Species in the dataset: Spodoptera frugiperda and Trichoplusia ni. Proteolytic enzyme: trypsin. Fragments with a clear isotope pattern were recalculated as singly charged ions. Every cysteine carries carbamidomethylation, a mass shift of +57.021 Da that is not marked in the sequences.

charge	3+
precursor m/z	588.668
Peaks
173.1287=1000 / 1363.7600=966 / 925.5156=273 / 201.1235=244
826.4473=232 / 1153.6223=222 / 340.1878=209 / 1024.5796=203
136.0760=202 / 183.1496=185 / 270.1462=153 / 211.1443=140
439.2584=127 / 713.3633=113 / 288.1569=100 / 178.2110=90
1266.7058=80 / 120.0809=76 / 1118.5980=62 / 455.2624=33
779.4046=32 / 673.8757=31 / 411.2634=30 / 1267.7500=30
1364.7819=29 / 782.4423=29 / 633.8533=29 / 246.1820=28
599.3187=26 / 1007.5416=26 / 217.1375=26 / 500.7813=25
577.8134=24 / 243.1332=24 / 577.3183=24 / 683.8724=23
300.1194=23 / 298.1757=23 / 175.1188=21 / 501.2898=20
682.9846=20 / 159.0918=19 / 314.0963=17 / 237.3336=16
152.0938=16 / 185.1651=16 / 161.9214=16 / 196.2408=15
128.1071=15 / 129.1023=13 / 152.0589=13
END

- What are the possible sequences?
  * SISLPLEVVLNHSEVK: secure, 99%

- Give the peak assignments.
  173.1287 → a2
1363.7600 → y12
925.5156 → y8
201.1235 → b2
826.4473 → y7
1153.6223 → y10
340.1878 → internal PLE
1024.5796 → y9
183.1496 → internal LP-CO
270.1462 → b3-H2O
211.1443 → internal LP
439.2584 → internal PLEV
713.3633 → y6
288.1569 → b3
1266.7058 → y11
673.8757 → y12-NH3²⁺
411.2634 → internal ISLP
782.4423 → y14²⁺
633.8533 → y11²⁺
246.1820 → y2
599.3187 → y5
1007.5416 → y9-NH3
243.1332 → internal LE
577.3183 → y10²⁺
298.1757 → internal SLP
129.1023 → y1-H2O

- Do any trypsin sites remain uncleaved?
  None.